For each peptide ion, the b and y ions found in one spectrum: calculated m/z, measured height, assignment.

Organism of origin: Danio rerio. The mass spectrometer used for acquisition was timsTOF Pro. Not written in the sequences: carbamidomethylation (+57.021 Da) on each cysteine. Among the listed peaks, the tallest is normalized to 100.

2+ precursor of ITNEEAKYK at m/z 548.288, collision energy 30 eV
310.176=60 "y2+"
329.182=38 "b3+"
438.271=100 "y3+"
458.225=27 "b4+"
509.308=98 "y4+"
587.267=36 "b5+"
638.351=66 "y5+"
658.304=21 "b6+"
767.393=77 "y6+"
881.436=85 "y7+"
949.463=19 "b8+"
982.484=80 "y8+"

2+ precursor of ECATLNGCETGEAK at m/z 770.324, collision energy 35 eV
290.081=22 "b2+"
361.118=100 "b3+"
404.214=31 "y4+"
462.165=49 "b4+"
505.262=33 "y5+"
575.249=12 "b5+"
634.304=11 "y6+"
689.292=28 "b6+"
746.314=31 "b7+"
794.335=32 "y7+"
851.356=56 "y8+"
965.399=68 "y9+"
1179.531=35 "y11+"

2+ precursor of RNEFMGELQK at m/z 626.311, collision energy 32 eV
271.151=20 "b2+"
275.171=74 "y2+"
388.255=59 "y3+"
400.194=76 "b3+"
517.298=44 "y4+"
547.262=72 "b4+"
574.320=100 "y5+"
678.303=87 "b5+"
705.360=39 "y6+"
735.324=37 "b6+"
852.428=19 "y7+"
864.367=66 "b7+"
977.451=56 "b8+"
981.471=25 "y8+"
1105.510=45 "b9+"

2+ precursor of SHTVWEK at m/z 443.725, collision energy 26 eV
225.098=46 "b2+"
276.155=29 "y2+"
326.146=34 "b3+"
425.214=60 "b4+"
462.235=95 "y3+"
561.303=36 "y4+"
611.294=30 "b5+"
662.351=100 "y5+"
740.336=23 "b6+"
799.410=8 "y6+"

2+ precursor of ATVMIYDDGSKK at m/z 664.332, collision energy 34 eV
272.160=29 "b3+"
275.208=18 "y2+"
362.240=18 "y3+"
403.201=35 "b4+"
419.261=16 "y4+"
516.285=16 "b5+"
534.288=26 "y5+"
649.315=47 "y6+"
679.348=8 "b6+"
794.375=4 "b7+"
812.378=100 "y7+"
909.402=3 "b8+"
925.463=17 "y8+"
1056.503=25 "y9+"
1155.571=22 "y10+"

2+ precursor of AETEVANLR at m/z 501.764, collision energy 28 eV
288.203=4 "y2+"
302.135=18 "b3+"
402.246=9 "y3+"
431.177=7 "b4+"
473.283=100 "y4+"
572.352=79 "y5+"
701.394=39 "y6+"
802.442=63 "y7+"
931.484=4 "y8+"

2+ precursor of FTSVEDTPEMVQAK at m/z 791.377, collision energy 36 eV
218.150=59 "y2+"
336.155=47 "b3+"
346.208=60 "y3+"
435.224=48 "b4+"
445.277=52 "y4+"
564.266=58 "b5+"
576.317=73 "y5+"
679.293=18 "b6+"
780.341=90 "b7+"
802.413=100 "y7+"
903.460=14 "y8+"
1018.487=58 "y9+"
1147.530=15 "y10+"